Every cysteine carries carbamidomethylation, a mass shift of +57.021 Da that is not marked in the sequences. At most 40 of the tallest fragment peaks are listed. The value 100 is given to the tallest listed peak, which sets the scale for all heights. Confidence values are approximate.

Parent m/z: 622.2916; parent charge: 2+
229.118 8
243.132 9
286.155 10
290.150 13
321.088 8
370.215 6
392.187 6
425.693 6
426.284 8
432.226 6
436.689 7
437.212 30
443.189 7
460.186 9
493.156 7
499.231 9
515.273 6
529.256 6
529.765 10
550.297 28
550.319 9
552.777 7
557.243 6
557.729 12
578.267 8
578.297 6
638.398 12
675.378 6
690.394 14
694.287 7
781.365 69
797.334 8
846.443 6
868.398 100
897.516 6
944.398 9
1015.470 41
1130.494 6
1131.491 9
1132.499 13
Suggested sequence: LDFSCALFDR (prob. 0.99)
PTMs: only the fixed ones
Calculated mass: 1242.5703 Da
Bonds covered: 6 of 9
Protein match: N-methylhydantoinase HyuB (CCNA_02454, A0A0H3C9T9)
Residues: 718-727
Organism: Caulobacter vibrioides
Measured neutral mass: 1242.569 Da
Order taken from the database: C5-A6, F8-R10
Identified fragments: y3 at 437.212, y4 at 550.297, y6 at 781.365, y7 at 868.398, y8 at 1015.470, y9 at 1130.494, b2 at 229.118, b6 at 694.287, y7-H2O²⁺ at 425.693, y8-H2O²⁺ at 499.231, y9-NH3²⁺ at 557.243

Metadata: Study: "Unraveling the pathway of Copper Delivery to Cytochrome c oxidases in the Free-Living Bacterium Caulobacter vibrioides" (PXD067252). Sample organism: Caulobacter vibrioides NA1000. Enzyme used for proteolysis: trypsin. MS used: timsTOF Pro.